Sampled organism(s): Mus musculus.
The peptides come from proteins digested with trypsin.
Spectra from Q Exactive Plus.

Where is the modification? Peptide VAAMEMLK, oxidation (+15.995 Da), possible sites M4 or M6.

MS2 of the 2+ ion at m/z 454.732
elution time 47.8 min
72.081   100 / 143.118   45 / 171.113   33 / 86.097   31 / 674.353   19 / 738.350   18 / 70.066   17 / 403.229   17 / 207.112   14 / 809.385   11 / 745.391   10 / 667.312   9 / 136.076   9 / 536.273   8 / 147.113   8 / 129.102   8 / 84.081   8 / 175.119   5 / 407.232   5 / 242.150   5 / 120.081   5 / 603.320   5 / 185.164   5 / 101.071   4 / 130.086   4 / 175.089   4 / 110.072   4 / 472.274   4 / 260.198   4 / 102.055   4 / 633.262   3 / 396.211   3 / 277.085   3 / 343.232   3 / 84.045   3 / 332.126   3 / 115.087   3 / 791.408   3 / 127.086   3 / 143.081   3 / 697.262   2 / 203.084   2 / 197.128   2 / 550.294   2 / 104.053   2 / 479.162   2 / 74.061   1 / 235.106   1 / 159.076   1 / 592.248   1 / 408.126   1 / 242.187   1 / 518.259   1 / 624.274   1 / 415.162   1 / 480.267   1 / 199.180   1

For y(3) at 407.232 and y(4) at 536.273, M6 gives a match and placement on M4 gives none. M6 bears the modification, and the peptide is VAAMEM(+15.99)LK.

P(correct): 99%
Peak annotations: 147.113: y(1), 260.198: y(2), 407.232: y(3), 536.273: y(4), 667.312: y(5), 738.350: y(6), 809.385: y(7), 171.113: b(2), 242.150: b(3), 129.102: y(1)-18, 130.086: y(1)-17, 242.187: y(2)-18, 343.232: y(3)-64, 472.274: y(4)-64, 518.259: y(4)-18, 603.320: y(5)-64, 674.353: y(6)-64, 745.391: y(7)-64, 143.118: a(2), 115.087: int(AA-28), 143.081: int(AA), 175.089: int(AM-28), 203.084: int(AM), 277.085: int(EM(+15.99)), 332.126: int(AME), 408.126: int(MEM(+15.99)), 479.162: int(AMEM(+15.99)), 72.081: immonium V, 84.045: immonium E-18, 84.081: immonium K-17, 86.097: immonium L/I, 102.055: immonium E, 104.053: immonium M